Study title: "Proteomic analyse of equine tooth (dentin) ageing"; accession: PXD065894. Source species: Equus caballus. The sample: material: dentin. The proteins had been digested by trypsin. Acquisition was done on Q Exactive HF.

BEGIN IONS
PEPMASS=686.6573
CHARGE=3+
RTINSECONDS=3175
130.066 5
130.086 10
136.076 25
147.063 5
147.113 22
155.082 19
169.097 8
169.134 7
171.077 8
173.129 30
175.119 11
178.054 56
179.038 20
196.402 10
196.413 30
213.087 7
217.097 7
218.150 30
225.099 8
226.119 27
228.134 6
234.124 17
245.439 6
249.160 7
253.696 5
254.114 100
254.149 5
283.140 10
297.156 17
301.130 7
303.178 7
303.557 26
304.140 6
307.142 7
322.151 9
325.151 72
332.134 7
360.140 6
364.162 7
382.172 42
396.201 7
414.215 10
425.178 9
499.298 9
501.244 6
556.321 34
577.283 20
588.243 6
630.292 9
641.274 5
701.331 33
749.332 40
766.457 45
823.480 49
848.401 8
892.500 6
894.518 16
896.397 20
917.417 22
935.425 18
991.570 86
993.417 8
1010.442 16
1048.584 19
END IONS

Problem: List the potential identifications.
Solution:
  LYHSEAFSINFGDTEEAK: 0.99

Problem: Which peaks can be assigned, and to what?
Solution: y1 at 147.11, y2 at 218.15, y5 at 577.28, y7 at 749.33, y8 at 896.40, y9 at 1010.44, b3 at 414.22, b4 at 501.24, b5 at 630.29, b6 at 701.33, b7 at 848.40, b8 at 935.43, y1-NH3 at 130.09, y9-NH3 at 993.42, b3-H2O at 396.20, b8-H2O at 917.42, a2 at 249.16, int. TEE at 360.14, int. HSEA at 425.18, imm. Y at 136.08